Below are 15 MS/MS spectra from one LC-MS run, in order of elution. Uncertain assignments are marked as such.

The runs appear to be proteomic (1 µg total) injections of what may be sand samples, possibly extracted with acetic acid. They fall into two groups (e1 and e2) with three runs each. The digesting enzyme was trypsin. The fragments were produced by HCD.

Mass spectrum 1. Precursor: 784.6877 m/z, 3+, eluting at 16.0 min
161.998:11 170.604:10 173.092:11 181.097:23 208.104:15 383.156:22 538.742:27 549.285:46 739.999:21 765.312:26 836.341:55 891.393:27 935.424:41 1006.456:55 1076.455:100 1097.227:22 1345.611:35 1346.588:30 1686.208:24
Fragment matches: 1076.46 [y9], 538.74 [y9++], 1345.61 [y12 +PTA], 765.31 [b7], 383.16 [b7++], 836.34 [b8 +A], 935.42 [b9 +V], 1006.46 [b10 +A], 173.09 [internal TA]
Leading candidate: HQQC[+57.0215]GPGAVAPTAPAQGQC[+57.0215]QC[+57.0215]K via the M+1 peak
Confidence: 0.60
Also possible: none of these (prob. 0.40)

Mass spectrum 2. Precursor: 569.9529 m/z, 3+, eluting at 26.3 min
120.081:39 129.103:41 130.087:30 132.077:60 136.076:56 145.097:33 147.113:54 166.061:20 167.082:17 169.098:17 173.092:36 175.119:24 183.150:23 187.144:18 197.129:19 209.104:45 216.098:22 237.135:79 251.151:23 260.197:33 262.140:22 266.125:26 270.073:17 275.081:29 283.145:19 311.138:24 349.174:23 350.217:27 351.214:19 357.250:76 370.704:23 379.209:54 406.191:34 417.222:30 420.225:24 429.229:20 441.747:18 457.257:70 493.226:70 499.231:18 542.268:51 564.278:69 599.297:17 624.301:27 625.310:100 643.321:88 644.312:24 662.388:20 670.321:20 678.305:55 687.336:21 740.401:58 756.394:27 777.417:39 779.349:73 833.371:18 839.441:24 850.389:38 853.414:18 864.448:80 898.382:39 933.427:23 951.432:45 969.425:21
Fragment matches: 147.11 [y1 +K], 262.14 [y2 +D], 349.17 [y3 +S], 406.19 [y4 +G], 493.23 [y5 +S], 678.31 [y7 +NA], 779.35 [y8 +T], 850.39 [y9 +A], 951.43 [y10 +T], 209.10 [b2 +HA], 266.13 [b3 +G], 379.21 [b4 +L], 542.27 [b5 +Y], 643.32 [b6 +T], 756.39 [b7 +L], 429.23 [b8++ +T], 129.10 [y1-H2O], 130.09 [y1-NH3], 833.37 [y9-NH3], 933.43 [y10-H2O], 625.31 [b6-H2O], 839.44 [b8-H2O], 420.23 [b8-H2O++], 599.30 [b12-NH3++], 351.21 [a4], 145.10 [internal TA-CO], 173.09 [internal TA], 216.10 [internal TN], 136.08 [immonium Y]
Leading candidate: HAGLYTLTATNASGSDK via the M+1 peak
Confidence: 0.99
Also possible: none in contention

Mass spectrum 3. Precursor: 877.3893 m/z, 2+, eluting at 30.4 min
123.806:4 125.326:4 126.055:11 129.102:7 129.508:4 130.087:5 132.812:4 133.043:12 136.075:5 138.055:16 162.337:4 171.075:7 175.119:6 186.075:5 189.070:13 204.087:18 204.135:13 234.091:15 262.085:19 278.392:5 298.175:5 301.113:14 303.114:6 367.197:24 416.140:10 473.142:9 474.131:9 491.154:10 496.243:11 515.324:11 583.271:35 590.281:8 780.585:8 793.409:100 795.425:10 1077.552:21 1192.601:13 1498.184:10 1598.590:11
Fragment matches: 204.14 [y2 +GK], 367.20 [y3 +Y], 496.24 [y4 +E], 583.27 [y5 +S], 793.41 [y7 +PI], 1077.55 [y10 +ANV], 262.09 [b2 +C[+57.0215]T], 491.15 [b4 +ND], 129.10 [y1-H2O], 130.09 [y1-NH3], 473.14 [b4-H2O], 474.13 [b4-NH3], 133.04 [a1], 234.09 [a2], 298.18 [internal PIS], 301.11 [internal NDA], 416.14 [internal NDAD], 590.28 [internal PISEY], 136.08 [immonium Y]
Leading candidate: C[+57.0215]TNDADANVPISEYGK
Confidence: 0.99
Also possible: none in contention

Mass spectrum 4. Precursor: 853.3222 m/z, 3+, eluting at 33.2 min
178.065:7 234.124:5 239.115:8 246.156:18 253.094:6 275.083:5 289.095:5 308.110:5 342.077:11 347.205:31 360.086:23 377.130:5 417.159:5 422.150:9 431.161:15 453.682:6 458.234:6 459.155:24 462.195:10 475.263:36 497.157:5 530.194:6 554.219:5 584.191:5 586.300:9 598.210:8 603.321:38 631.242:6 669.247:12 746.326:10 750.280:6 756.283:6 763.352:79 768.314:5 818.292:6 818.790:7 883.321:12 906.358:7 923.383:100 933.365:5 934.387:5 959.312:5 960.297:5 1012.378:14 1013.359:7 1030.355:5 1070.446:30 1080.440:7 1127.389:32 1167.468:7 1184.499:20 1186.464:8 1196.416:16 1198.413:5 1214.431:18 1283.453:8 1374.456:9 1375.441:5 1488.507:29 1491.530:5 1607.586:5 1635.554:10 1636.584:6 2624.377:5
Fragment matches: 246.16 [y2 +AR], 347.21 [y3 +T], 475.26 [y4 +Q], 603.32 [y5 +Q], 763.35 [y6 +C[+57.0215]], 923.38 [y7 +C[+57.0215]], 462.20 [y7++], 1070.45 [y8 +F], 1184.50 [y9 +N], 360.09 [b3 +C[+39.9949]SE], 459.16 [b4 +V], 530.19 [b5 +A], 631.24 [b6 +T], 883.32 [b8 +HD], 1012.38 [b9 +E], 1127.39 [b10 +D], 1214.43 [b11 +S], 1374.46 [b12 +C[+57.0215]], 1488.51 [b13 +N], 1635.55 [b14 +F], 818.29 [b14++], 458.23 [y4-NH3], 586.30 [y5-NH3], 746.33 [y6-NH3], 906.36 [y7-NH3], 453.68 [y7-NH3++], 1167.47 [y9-NH3], 342.08 [b3-H2O], 750.28 [b7-H2O], 1196.42 [b11-H2O], 431.16 [a4], 1607.59 [a14], 239.12 [internal TH], 253.09 [internal HD], 275.08 [internal C[+57.0215]N], 289.10 [internal C[+57.0215]Q], 417.16 [internal C[+57.0215]QQ], 422.15 [internal C[+57.0215]NF], 818.79 [b14++ 13C]
Leading candidate: C[+39.9949]SEVATHDEDSC[+57.0215]NFC[+57.0215]C[+57.0215]QQTAR
Confidence: 0.70
Also possible: none of these (prob. 0.30)

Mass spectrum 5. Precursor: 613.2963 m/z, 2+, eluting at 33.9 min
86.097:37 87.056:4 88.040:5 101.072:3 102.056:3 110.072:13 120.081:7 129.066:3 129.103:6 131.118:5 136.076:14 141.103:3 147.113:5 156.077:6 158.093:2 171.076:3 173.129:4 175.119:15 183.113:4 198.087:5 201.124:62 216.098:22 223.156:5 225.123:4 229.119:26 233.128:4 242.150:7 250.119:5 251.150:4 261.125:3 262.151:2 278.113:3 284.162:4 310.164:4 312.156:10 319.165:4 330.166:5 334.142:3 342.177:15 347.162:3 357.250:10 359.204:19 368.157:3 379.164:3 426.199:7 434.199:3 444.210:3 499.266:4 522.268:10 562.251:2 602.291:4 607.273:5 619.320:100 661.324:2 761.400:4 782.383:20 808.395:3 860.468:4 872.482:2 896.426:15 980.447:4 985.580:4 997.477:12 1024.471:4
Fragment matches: 175.12 [y1 +R], 262.15 [y2 +S], 359.20 [y3 +P], 522.27 [y4 +Y], 619.32 [y5 +P], 310.16 [y5++], 782.38 [y6 +Y], 896.43 [y7 +N], 997.48 [y8 +T], 229.12 [b2 +DL], 330.17 [b3 +T], 444.21 [b4 +N], 607.27 [b5 +Y], 158.09 [y1-NH3], 342.18 [y3-NH3], 602.29 [y5-NH3], 980.45 [y8-NH3], 312.16 [b3-H2O], 426.20 [b4-H2O], 88.04 [a1], 201.12 [a2], 198.09 [internal TN-H2O], 216.10 [internal TN], 233.13 [internal YP-CO], 250.12 [internal NY-CO], 261.13 [internal YP], 278.11 [internal NY], 379.16 [internal TNY], 86.10 [immonium L/I], 87.06 [immonium N], 136.08 [immonium Y]
Leading candidate: DLTNYPYPSR
Confidence: 0.99
Also possible: none in contention

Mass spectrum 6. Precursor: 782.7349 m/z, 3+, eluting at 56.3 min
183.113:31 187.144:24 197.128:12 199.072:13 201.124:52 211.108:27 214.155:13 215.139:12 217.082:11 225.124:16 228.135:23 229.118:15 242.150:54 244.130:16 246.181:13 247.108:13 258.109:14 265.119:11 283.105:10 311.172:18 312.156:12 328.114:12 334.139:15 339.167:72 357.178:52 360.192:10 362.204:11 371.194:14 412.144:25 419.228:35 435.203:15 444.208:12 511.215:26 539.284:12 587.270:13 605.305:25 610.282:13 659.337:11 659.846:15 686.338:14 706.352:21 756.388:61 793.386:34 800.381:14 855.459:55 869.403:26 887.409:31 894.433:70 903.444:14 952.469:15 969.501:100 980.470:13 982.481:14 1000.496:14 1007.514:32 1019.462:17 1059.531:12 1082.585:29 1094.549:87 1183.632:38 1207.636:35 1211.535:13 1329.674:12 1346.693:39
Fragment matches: 246.18 [y2 +VK], 756.39 [y7], 855.46 [y8 +V], 969.50 [y9 +N], 1082.59 [y10 +L], 1183.63 [y11 +T], 1346.69 [y12 +Y], 659.34 [y18+++], 242.15 [b2 +LQ], 371.19 [b3 +E], 587.27 [b5 +SE], 686.34 [b6 +V], 800.38 [b7 +N], 887.41 [b8 +S], 1000.50 [b9 +I], 419.23 [y8-H2O++], 952.47 [y9-NH3], 1329.67 [y12-NH3], 225.12 [b2-NH3], 869.40 [b8-H2O], 982.48 [b9-H2O], 214.16 [a2], 283.11 [internal N[-17.0265]GQ], 339.17 [internal QEV-H2O], 357.18 [internal QEV], 412.14 [internal N[-17.0265]GQE]
Leading candidate: LQESEVNSIYTLNVN[-17.0265]GQEVVK
Confidence: 0.50
Also possible: LQESEVNSIYTLNVNGQ[-17.0265]EVVK (prob. 0.20); none of these (prob. 0.30)
The peaks do not settle the modification site.

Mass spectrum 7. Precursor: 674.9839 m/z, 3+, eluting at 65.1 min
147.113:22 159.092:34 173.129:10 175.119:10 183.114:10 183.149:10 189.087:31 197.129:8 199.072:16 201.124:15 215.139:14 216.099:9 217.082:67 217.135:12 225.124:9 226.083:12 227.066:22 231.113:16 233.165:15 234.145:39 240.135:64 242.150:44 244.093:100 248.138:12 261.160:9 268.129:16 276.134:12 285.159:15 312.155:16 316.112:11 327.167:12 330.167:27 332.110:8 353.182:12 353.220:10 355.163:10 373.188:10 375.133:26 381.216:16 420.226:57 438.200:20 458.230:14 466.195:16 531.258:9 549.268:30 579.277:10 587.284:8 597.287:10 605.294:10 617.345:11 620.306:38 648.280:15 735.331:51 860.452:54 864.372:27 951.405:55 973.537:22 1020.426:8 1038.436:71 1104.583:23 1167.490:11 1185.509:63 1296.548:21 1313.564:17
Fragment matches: 147.11 [y1 +K], 234.15 [y2 +S], 420.23 [y3 +W], 549.27 [y4 +E], 620.31 [y5 +A], 735.33 [y6 +D], 864.37 [y7 +E], 951.41 [y8 +S], 1038.44 [y9 +S], 1185.51 [y10 +F], 1313.56 [y11 +Q], 268.13 [b3 +N[-17.0265]GL], 381.22 [b4 +I], 597.29 [b6 +SE], 531.26 [y4-H2O], 1020.43 [y9-H2O], 1167.49 [y10-H2O], 1296.55 [y11-NH3], 648.28 [y11-H2O++], 579.28 [b6-H2O], 240.14 [a3], 353.22 [a4], 173.13 [internal IS-CO], 183.11 [internal IS-H2O], 189.09 [internal SE-CO], 199.07 [internal SE-H2O], 201.12 [internal IS], 217.08 [internal SE], 242.15 [internal IQ], 248.14 [internal QF-CO], 276.13 [internal QF], 312.16 [internal ISE-H2O], 316.11 [internal EDA], 330.17 [internal ISE], 332.11 [internal SED], 159.09 [immonium W]
Leading candidate: N[-17.0265]GLISEIQFSSEDAEWSK
Confidence: 0.65
Also possible: none of these (prob. 0.35)

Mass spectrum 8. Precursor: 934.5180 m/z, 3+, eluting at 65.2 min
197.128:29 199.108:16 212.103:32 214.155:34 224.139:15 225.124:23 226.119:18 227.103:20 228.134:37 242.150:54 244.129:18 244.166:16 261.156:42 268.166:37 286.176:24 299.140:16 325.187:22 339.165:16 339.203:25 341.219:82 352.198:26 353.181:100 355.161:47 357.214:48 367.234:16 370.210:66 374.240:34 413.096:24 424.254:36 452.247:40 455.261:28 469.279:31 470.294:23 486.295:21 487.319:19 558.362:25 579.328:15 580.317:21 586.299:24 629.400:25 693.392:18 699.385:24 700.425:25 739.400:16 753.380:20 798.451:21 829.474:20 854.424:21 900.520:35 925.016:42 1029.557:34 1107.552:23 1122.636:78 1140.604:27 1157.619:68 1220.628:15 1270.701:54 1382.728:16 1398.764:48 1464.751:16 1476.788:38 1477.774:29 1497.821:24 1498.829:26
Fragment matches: 244.17 [y2 +PK], 341.22 [y3 +P], 455.26 [y4 +N], 228.13 [y4++], 586.30 [y5 +M], 699.39 [y6 +I], 798.45 [y7 +V], 1122.64 [y10 +PNI], 1476.79 [y13 +PEQ], 286.18 [b3 +IAT], 357.21 [b4 +A], 470.29 [b5 +L], 268.17 [b3-H2O], 339.20 [b4-H2O], 226.12 [internal ATA-H2O], 244.13 [internal ATA], 325.19 [internal PNI], 355.16 [internal PEQ], 367.23 [internal PGIV], 424.25 [internal PNIV]
Leading candidate: IATALPGIVQEETPEQPNIVIMNPPK via the M+2 peak
Confidence: 0.85
Also possible: none of these (prob. 0.15)

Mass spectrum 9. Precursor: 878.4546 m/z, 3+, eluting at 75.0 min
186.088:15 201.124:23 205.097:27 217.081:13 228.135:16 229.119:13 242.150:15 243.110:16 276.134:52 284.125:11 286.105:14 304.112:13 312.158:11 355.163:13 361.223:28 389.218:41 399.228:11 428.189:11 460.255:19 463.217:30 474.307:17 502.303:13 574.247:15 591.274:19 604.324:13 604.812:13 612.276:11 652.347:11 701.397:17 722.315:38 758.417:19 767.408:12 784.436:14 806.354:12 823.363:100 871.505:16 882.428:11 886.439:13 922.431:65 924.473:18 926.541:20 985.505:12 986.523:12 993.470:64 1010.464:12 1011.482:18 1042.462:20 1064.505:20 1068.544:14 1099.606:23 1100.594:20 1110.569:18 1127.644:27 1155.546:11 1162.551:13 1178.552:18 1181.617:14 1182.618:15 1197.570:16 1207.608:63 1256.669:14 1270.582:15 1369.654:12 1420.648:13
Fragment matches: 463.22 [y4], 591.27 [y5 +Q], 722.32 [y6 +M], 823.36 [y7 +T], 922.43 [y8 +V], 993.47 [y9 +A], 1064.51 [y10 +A], 1178.55 [y11 +N], 1420.65 [y14 +GGQ], 205.10 [b2 +FG], 276.13 [b3 +A], 389.22 [b4 +I], 502.30 [b5 +I], 701.40 [b7 +AQ], 758.42 [b8 +G], 871.51 [b9 +L], 1099.61 [b11 +LD], 574.25 [y5-NH3], 361.22 [a4], 474.31 [a5], 186.09 [internal QG], 201.12 [internal VT], 228.14 [internal IGG], 229.12 [internal LD], 242.15 [internal GAI], 243.11 [internal QN]
Leading candidate: FGAIIAQGLLDIGGQNAAVTMQNSDK via the M+1 peak
Confidence: 0.99
Also possible: none in contention

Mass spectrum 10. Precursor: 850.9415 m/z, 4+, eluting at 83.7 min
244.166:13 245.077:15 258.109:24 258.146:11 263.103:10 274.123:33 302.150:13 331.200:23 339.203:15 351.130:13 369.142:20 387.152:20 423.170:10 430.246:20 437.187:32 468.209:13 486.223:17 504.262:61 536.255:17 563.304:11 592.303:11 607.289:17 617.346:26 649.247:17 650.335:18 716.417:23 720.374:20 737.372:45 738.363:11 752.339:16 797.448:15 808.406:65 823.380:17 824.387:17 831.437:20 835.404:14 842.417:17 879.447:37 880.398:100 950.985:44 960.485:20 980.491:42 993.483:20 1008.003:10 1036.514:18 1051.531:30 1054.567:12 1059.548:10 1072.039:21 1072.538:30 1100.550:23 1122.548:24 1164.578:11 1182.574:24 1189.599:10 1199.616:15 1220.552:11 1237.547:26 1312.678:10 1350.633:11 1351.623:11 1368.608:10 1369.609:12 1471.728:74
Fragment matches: 504.26 [y4], 617.35 [y5 +L], 716.42 [y6 +V], 831.44 [y7 +D], 960.49 [y8 +E], 1059.55 [y9 +V], 1471.73 [y12 +PWE], 950.99 [y16++], 1008.00 [y17++ +N], 1036.51 [y18++ +G], 1072.04 [y19++ +A], 387.15 [b4-H2O], 486.22 [b5-H2O], 842.42 [b9-H2O], 258.15 [internal GLS], 302.15 [internal PGF], 430.25 [internal PGFK], 1072.54 [y19++ 13C]
Leading candidate: ESTSVGLSVLGQVAGNPGFKPWEVEDVLPTMR via the M+1 peak
Confidence: 0.90
Also possible: none in contention

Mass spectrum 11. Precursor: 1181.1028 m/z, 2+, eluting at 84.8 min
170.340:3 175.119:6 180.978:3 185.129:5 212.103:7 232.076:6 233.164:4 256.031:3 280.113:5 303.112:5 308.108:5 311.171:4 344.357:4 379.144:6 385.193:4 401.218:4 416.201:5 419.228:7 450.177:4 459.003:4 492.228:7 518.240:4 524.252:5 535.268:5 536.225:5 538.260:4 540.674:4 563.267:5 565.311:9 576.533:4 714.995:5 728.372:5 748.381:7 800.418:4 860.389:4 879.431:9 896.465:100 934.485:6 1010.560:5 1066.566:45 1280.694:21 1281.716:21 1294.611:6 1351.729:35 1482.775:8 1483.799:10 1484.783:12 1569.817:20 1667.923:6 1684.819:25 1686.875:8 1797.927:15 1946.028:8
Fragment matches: 175.12 [y1 +R], 565.31 [y5], 728.37 [y6 +Y], 896.47 [y8 +PA], 1066.57 [y10 +GI], 1280.69 [y12 +TL], 1351.73 [y13 +A], 1482.78 [y14 +M], 1569.82 [y15 +S], 1684.82 [y16 +D], 1797.93 [y17 +L], 185.13 [b2 +LA], 416.20 [b4 +AC[+57.0215]], 563.27 [b5 +F], 1294.61 [b12], 879.43 [y8-NH3], 860.39 [b8-H2O], 535.27 [a5], 232.08 [internal AC[+57.0215]], 280.11 [internal C[+57.0215]F-CO], 303.11 [internal AAC[+57.0215]], 308.11 [internal C[+57.0215]F], 379.14 [internal AC[+57.0215]F], 450.18 [internal AAC[+57.0215]F], 492.23 [internal AC[+57.0215]FL]
Leading candidate: LAAC[+57.0215]FLDSMATLGIPAYGYGLR via the M+1 peak
Confidence: 0.99
Also possible: none in contention

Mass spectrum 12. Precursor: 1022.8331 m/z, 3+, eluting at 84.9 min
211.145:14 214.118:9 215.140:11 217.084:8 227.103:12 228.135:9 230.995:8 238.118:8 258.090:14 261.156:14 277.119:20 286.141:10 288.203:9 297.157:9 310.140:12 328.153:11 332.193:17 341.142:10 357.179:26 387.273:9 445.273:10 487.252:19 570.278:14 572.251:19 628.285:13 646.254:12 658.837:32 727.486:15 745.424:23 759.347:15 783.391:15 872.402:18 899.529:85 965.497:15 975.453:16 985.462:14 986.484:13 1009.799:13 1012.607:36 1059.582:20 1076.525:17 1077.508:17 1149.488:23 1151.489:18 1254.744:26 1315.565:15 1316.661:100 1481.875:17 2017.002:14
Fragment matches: 261.16 [y2 +NK], 332.19 [y3 +A], 445.27 [y4 +I], 745.42 [y7 +SNV], 1059.58 [y10 +TNV], 1316.66 [y12 +PC[+57.0215]], 658.84 [y12++], 228.14 [b2 +NI], 357.18 [b3 +E], 1149.49 [b9], 759.35 [b6-H2O], 572.25 [internal PC[+57.0215]TNV]
Leading candidate: NIEFSWENEPIFEIPC[+57.0215]TNVSNVIANK via the M+2 peak
Confidence: 0.90
Also possible: none in contention

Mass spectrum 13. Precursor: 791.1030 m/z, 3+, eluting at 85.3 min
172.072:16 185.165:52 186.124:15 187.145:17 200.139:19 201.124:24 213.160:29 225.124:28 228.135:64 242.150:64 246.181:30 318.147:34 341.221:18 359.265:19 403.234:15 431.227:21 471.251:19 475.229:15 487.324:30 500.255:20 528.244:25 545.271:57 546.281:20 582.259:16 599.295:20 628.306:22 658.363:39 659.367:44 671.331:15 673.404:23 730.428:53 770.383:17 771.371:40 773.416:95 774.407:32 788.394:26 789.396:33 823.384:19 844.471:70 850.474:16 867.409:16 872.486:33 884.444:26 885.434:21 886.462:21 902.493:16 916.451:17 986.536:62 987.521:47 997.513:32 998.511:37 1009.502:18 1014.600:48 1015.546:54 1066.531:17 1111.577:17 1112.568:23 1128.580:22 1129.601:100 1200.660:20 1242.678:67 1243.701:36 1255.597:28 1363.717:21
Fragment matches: 246.18 [y2 +VK], 359.27 [y3 +L], 487.32 [y4 +Q], 673.40 [y5 +W], 730.43 [y6 +G], 844.47 [y7 +N], 1129.60 [y10 +DGL], 1242.68 [y11 +L], 213.16 [b2 +VL], 471.25 [b5 +NGS], 788.39 [b8 +PGY], 1112.57 [y10-NH3], 770.38 [b8-H2O], 771.37 [b8-NH3], 884.44 [b9-NH3], 997.51 [b10-H2O], 1111.58 [b11-NH3], 185.17 [a2], 318.15 [internal PGY], 341.22 [internal INI], 431.23 [internal PGYI], 545.27 [internal PGYIN], 789.40 [b8 13C], 998.51 [b10-H2O 13C]
Leading candidate: VLNGSPGYINILDGLNGWQLVK via the M+1 peak
Confidence: 0.99
Also possible: none in contention

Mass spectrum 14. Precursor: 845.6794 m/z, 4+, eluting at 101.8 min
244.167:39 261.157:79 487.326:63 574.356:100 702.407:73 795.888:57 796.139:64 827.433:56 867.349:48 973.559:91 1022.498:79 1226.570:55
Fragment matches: 261.16 [y2 +NK], 487.33 [y4 +LL], 244.17 [y4++], 574.36 [y5 +S], 702.41 [y6 +Q], 973.56 [y9 +GTL], 827.43 [b8]
Leading candidate: VINNLDGTTTVNMN[+0.9840]GGFDIANLEGTLQSLLNK via the M+2 peak
Confidence: 0.35
Also possible: VINNLDGTTTVN[+0.9840]MNGGFDIANLEGTLQSLLNK via the M+2 peak (prob. 0.05); VINNLDGTTTVNMNGGFDIAN[+0.9840]LEGTLQSLLNK via the M+2 peak (prob. 0.05); none of these (prob. 0.55)

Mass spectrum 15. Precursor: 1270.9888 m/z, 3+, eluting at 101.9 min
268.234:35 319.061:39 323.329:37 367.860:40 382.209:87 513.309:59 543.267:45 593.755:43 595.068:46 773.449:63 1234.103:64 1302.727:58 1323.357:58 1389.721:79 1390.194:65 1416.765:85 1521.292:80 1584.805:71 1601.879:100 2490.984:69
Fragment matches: 773.45 [y7], 1302.73 [y12], 1416.77 [y13 +N], 1584.81 [y29++], 513.31 [b5], 382.21 [b4-H2O]
Leading candidate: AISQIQEYVDYYGGSGVQHIALNTSDIITAIEALR via the M+2 peak
Confidence: 0.55
Also possible: none of these (prob. 0.45)